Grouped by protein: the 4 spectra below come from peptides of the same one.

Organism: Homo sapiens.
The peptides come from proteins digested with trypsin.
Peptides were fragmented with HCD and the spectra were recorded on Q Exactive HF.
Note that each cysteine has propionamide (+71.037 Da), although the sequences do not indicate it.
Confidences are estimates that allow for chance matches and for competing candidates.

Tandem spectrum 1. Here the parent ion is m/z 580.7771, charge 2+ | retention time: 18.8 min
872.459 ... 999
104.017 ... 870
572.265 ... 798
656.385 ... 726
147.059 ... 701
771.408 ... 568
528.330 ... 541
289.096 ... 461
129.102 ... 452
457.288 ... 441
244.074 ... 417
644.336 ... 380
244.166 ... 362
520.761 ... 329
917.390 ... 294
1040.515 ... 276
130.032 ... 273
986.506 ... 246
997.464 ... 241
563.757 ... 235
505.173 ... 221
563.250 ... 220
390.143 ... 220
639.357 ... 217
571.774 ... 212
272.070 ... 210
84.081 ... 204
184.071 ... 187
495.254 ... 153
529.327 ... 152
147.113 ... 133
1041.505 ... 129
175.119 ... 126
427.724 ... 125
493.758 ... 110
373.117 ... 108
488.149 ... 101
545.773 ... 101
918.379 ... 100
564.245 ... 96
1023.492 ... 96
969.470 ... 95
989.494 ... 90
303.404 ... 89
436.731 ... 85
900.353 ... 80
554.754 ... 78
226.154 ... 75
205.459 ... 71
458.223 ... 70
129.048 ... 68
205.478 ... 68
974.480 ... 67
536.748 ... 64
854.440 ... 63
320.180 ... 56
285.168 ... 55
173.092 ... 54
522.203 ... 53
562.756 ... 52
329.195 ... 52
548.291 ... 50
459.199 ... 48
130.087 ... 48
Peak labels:
84.081,imm. K-NH3
129.102,y1-H2O
130.087,y1-NH3
147.059,a1
147.113,y1
226.154,y2-H2O
244.166,y2
272.070,b2-NH3
285.168,int(AGR)
289.096,b2
320.180,y6-NH3++
373.117,b3-NH3
390.143,b3
427.724,y8-H2O++
436.731,y8++
457.288,y4
459.199,b8++
488.149,b4-NH3
493.758,y9++
505.173,b4
528.330,y5
571.774,prec-H2O++
572.265,prec-NH3++
639.357,y6-NH3
656.385,y6
771.408,y7
854.440,y8-H2O
872.459,y8
900.353,b8-NH3
917.390,b8
969.470,y9-NH3
986.506,y9
Interpretation: CNTDQAGRPK
Match confidence: very high

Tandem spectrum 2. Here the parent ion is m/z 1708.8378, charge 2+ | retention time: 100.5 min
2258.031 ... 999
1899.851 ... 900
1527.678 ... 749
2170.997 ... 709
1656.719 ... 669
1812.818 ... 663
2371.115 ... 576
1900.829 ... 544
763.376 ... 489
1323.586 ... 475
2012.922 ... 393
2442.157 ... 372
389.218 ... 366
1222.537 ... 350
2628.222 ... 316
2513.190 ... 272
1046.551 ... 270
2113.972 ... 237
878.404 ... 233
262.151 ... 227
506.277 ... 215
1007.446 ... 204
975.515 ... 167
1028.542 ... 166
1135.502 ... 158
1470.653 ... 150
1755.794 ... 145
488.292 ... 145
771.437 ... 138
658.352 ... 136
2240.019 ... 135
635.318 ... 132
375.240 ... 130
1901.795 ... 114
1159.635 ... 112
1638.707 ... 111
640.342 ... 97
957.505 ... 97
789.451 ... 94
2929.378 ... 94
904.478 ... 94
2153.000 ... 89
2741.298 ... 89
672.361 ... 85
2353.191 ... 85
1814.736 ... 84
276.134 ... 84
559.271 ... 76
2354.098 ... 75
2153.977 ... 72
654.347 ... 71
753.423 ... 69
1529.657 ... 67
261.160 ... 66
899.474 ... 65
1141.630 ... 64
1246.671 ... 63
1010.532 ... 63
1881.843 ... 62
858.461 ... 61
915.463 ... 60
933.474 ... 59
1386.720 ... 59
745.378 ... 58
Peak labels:
261.160,b2
262.151,y2
276.134,int(FQ)
389.218,b3
488.292,b4
506.277,y4
635.318,y5
658.352,b6-H2O
763.376,y6
771.437,b7-H2O
789.451,b7
878.404,y7
904.478,b8
957.505,b9-H2O
975.515,b9
1007.446,y8
1028.542,b10-H2O
1046.551,b10
1135.502,y9
1141.630,b11-H2O
1159.635,b11
1222.537,y10
1246.671,b12
1323.586,y11
1386.720,b14-H2O
1470.653,y12
1527.678,y13
1638.707,y14-H2O
1656.719,y14
1755.794,y15
1812.818,y16
1881.843,y17-H2O
1899.851,y17
2012.922,y18
2113.972,y19
2153.000,y20-H2O
2153.977,y20-NH3
2170.997,y20
2240.019,y21-H2O
2258.031,y21
2354.098,y22-NH3
2371.115,y22
2442.157,y23
2513.190,y24
2628.222,y25
2741.298,y26
2929.378,y28
Interpretation: LFQVSTLDAALSGTLSGVEGFTSQEDQEMLSR
Match confidence: very high

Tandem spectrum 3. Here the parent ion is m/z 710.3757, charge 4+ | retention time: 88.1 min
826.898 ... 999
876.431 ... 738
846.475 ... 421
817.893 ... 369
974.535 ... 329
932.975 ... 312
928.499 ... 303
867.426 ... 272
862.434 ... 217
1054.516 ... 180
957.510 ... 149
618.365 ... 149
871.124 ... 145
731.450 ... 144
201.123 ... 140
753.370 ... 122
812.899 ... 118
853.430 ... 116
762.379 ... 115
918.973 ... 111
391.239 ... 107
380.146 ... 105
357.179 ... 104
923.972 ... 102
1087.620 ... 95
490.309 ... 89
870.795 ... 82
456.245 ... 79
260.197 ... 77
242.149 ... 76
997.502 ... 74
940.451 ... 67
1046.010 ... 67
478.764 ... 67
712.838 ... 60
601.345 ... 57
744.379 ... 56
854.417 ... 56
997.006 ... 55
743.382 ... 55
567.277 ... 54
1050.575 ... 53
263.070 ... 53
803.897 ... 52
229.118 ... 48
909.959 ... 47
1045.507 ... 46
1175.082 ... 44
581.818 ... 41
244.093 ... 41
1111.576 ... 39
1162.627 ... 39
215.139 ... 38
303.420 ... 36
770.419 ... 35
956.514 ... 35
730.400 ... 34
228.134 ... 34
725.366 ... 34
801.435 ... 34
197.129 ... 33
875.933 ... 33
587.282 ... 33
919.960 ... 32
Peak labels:
201.123,a2
228.134,int(QV)
229.118,b2
242.149,int(LQ)
244.093,int(QD)
260.197,y2
357.179,int(LQD)
391.239,y3
456.245,int(VLQD)
478.764,y8-H2O++
490.309,y4
601.345,y5-NH3
618.365,y5
731.450,y6
753.370,b14-H2O++
762.379,b14++
817.893,b15-H2O++
826.898,b15++
846.475,y7
867.426,b16-H2O++
870.795,y23+++
871.124,y23+++ M+1
876.431,b16++
923.972,b17-H2O++
932.975,b17++
957.510,y8-NH3
974.535,y8
997.006,b18++
997.502,b9
1045.507,b19-H2O++
1046.010,b19-NH3++
1054.516,b19++
1087.620,y9
1175.082,b21++
Interpretation: EVADEVTRPRPSGEEVLQDIQVMLK
Match confidence: very high

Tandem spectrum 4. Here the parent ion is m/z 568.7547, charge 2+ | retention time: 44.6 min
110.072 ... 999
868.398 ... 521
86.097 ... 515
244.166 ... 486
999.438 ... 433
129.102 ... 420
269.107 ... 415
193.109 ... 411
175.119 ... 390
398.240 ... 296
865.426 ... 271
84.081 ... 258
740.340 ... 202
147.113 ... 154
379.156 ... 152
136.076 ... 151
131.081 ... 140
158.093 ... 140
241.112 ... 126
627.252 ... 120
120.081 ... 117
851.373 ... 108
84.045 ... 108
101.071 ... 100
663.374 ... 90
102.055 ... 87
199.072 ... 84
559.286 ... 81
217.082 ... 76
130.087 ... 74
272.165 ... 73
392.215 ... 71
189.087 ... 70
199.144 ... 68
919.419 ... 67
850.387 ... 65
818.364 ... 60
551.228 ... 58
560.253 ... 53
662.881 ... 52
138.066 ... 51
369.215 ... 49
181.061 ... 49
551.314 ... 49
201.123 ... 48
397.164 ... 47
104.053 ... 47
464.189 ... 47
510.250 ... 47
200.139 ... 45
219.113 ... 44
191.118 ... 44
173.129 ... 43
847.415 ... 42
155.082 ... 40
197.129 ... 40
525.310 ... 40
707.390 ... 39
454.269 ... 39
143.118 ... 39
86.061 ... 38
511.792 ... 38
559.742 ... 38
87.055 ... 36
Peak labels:
84.045,imm. Q-NH3
86.097,imm. L/I
101.071,imm. Q
104.053,imm. M
110.072,imm. H
136.076,imm. Y
158.093,y1-NH3
175.119,y1
241.112,a2
269.107,b2
379.156,b3-H2O
397.164,b3
464.189,y3
510.250,b4
559.742,prec-H2O++
627.252,y4
740.340,y5
850.387,y6-H2O
851.373,y6-NH3
868.398,y6
999.438,y7
Interpretation: HMQLYCDR
Match confidence: very high

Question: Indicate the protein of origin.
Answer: DNA replication licensing factor MCM5 (MCM5, P33992).

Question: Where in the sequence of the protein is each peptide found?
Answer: EVADEVTRPRPSGEEVLQDIQVMLK (105-129), CNTDQAGRPK (197-206), HMQLYCDR (244-251), LFQVSTLDAALSGTLSGVEGFTSQEDQEMLSR (643-674).

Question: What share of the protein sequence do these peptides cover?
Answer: Residues covered: 75; residues in the protein: 734; coverage: 10%.